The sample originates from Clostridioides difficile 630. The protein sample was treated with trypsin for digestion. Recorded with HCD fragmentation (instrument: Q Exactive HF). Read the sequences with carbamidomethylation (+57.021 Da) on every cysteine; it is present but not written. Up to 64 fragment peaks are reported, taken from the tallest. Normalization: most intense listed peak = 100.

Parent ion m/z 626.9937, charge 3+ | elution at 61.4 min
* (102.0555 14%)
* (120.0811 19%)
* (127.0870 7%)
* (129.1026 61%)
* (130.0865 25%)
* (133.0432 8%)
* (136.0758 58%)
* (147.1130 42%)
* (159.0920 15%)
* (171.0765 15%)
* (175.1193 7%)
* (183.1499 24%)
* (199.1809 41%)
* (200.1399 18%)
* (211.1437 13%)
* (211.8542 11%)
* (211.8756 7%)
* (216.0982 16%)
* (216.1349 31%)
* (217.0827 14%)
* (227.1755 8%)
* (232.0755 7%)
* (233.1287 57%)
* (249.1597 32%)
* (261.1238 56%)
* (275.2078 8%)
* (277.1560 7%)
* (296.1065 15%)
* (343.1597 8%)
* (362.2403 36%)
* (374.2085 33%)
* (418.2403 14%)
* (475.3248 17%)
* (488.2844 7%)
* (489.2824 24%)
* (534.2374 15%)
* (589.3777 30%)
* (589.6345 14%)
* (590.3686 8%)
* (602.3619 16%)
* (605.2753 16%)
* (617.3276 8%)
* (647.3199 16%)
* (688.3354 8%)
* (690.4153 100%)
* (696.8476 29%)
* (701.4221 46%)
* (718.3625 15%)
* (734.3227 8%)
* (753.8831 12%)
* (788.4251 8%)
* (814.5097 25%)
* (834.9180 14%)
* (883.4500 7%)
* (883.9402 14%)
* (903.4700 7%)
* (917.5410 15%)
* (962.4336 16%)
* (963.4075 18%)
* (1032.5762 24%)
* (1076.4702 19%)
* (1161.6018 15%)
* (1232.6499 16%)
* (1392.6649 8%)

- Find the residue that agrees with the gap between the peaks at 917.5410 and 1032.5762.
  With a residue mass of 115.0269, aspartate (D) matches the gap of 115.0352.

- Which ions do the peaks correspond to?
  y1: 147.1130
y2: 275.2078
y3: 362.2403
y4: 475.3248
y5: 589.3777
y6: 690.4153
y8: 917.5410
y9: 1032.5762
y10: 1161.6018
y11: 1232.6499
y12: 1392.6649
y12^2: 696.8476
y14^2: 834.9180
y15^2: 883.4500
b2: 211.1437
b3: 374.2085
b5: 647.3199
b6: 718.3625
b8: 962.4336
b9: 1076.4702
y1-18: 129.1026
y1-17: 130.0865
y12-17^2: 688.3354
a2: 183.1499
int TN: 216.0982
int SK: 216.1349
int CA: 232.0755
int PY-28: 233.1287
int YI-28: 249.1597
int PY: 261.1238
int YI: 277.1560
int DNL: 343.1597
int PYIC: 534.2374
int PYICA: 605.2753
int PYICAE: 734.3227
E immonium: 102.0555
C(cam) immonium: 133.0432
Y immonium: 136.0758

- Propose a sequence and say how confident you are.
  IPYICAEDNLTNISKK (99%)

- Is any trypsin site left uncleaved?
  1 missed: after K15.